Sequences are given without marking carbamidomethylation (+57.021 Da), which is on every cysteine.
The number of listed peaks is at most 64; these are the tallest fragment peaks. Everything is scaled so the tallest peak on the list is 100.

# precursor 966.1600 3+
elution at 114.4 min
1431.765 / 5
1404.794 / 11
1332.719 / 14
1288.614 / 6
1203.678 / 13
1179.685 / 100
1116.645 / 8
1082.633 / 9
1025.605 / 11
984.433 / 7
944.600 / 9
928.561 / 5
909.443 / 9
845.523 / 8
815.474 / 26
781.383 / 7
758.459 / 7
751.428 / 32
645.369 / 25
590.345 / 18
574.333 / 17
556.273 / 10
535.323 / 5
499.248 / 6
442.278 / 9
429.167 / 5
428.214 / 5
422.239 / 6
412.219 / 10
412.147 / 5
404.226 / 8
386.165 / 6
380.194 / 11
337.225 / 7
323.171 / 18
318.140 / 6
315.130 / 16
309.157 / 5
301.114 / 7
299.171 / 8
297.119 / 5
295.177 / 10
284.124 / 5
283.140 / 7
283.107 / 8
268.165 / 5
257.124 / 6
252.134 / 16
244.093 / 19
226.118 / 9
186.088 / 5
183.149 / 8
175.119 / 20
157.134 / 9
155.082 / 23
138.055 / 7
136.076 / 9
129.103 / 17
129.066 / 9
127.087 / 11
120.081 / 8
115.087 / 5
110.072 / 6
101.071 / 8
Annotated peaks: 1179.685 = y13; 751.428 = y17++; 815.474 = y9; 645.369 = y7; 155.082 = internal-PG; 175.119 = y1; 244.093 = b3; 590.345 = y13++; 323.171 = internal-PPGA; 574.333 = y6; 252.134 = internal-GPP; 1025.605 = y11; 1404.794 = y16; 127.087 = internal-PG-CO; 380.194 = internal-QGPP; 556.273 = internal-PGEKGS; 412.219 = internal-PGEK; 226.118 = internal-QP; 1082.633 = y12; 129.066 = internal-AG; 404.226 = y4; 299.171 = internal-GIAG; 101.071 = Imm-Q; 283.107 = b4-H2O; 758.459 = y8; 984.433 = b11; 301.114 = b4; 283.140 = internal-GQP; 422.239 = internal-PGPLG; 257.124 = internal-AGQ; 429.167 = b5; 284.124 = internal-PGE; 928.561 = y10; 309.157 = internal-GPPG; 268.165 = internal-GPL; 186.088 = internal-GQ; 535.323 = internal-PGPLGI; 412.147 = b5-NH3
Hits: {"GDAGQPGEKGSPGAQGPPGAPGPLGIAGITGAR picked at isotope +1": "70%", "GDAGQPGEKGSPGAQ[Deamidated]GPPGAPGPLGIAGITGAR": "20%"}
Either deamidation, or the instrument picked a heavier isotope.
Taxon: Homo sapiens
Measured neutral mass: 2895.458 Da (M+1 peak)

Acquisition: Origin (species): Homo sapiens. Recorded for this sample: material: primary fibroblasts; treatment: untreated control; extract: cytoplasmic fraction; method: LC-MS/MS data-dependent, Q Exactive, label-free. Digestion protease: trypsin. The experiment used HCD for fragmentation.